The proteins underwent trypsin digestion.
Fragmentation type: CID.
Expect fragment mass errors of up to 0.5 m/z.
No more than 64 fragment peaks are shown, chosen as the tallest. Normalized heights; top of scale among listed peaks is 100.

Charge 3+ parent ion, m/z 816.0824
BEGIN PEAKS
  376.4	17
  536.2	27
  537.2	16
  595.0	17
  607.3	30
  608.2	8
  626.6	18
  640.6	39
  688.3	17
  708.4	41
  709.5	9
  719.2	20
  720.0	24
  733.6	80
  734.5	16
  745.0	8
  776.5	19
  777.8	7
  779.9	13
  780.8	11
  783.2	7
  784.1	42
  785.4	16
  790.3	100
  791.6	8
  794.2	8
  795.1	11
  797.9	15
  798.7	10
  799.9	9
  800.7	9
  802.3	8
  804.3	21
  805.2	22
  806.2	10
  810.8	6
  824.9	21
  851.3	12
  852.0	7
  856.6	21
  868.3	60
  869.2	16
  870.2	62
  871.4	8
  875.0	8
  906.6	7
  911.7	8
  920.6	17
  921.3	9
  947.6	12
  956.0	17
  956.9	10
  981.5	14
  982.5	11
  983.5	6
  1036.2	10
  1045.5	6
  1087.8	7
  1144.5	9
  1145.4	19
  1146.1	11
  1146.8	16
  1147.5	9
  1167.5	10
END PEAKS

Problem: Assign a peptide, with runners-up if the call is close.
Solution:
* [TMT6plex]-K[TMT6plex]GEVSC[Carbamidomethyl]C[Carbamidomethyl]WIC[Carbamidomethyl]TAC[Carbamidomethyl]K[TMT6plex], probability 0.99

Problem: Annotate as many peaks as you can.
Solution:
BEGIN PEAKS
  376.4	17 y1
  536.2	27 y2
  537.2	16 unassigned
  595.0	17 unassigned
  607.3	30 y3
  608.2	8 y3 isotope
  626.6	18 unassigned
  640.6	39 b7++
  688.3	17 unassigned
  708.4	41 y4
  709.5	9 y4 isotope
  719.2	20 unassigned
  720.0	24 unassigned
  733.6	80 b8++
  734.5	16 unassigned
  745.0	8 unassigned
  776.5	19 unassigned
  777.8	7 unassigned
  779.9	13 unassigned
  780.8	11 unassigned
  783.2	7 unassigned
  784.1	42 unassigned
  785.4	16 unassigned
  790.3	100 b9++
  791.6	8 unassigned
  794.2	8 unassigned
  795.1	11 unassigned
  797.9	15 unassigned
  798.7	10 unassigned
  799.9	9 unassigned
  800.7	9 unassigned
  802.3	8 unassigned
  804.3	21 unassigned
  805.2	22 unassigned
  806.2	10 unassigned
  810.8	6 unassigned
  824.9	21 unassigned
  851.3	12 unassigned
  852.0	7 unassigned
  856.6	21 unassigned
  868.3	60 y5
  869.2	16 y5 isotope
  870.2	62 b10++
  871.4	8 unassigned
  875.0	8 unassigned
  906.6	7 unassigned
  911.7	8 unassigned
  920.6	17 b11++
  921.3	9 unassigned
  947.6	12 unassigned
  956.0	17 b12++
  956.9	10 unassigned
  981.5	14 y6
  982.5	11 y6 isotope
  983.5	6 unassigned
  1036.2	10 b13++
  1045.5	6 unassigned
  1087.8	7 unassigned
  1144.5	9 unassigned
  1145.4	19 unassigned
  1146.1	11 unassigned
  1146.8	16 unassigned
  1147.5	9 unassigned
  1167.5	10 y7
END PEAKS

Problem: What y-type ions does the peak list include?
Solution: y1, y2, y3, y4, y5, y6 and y7.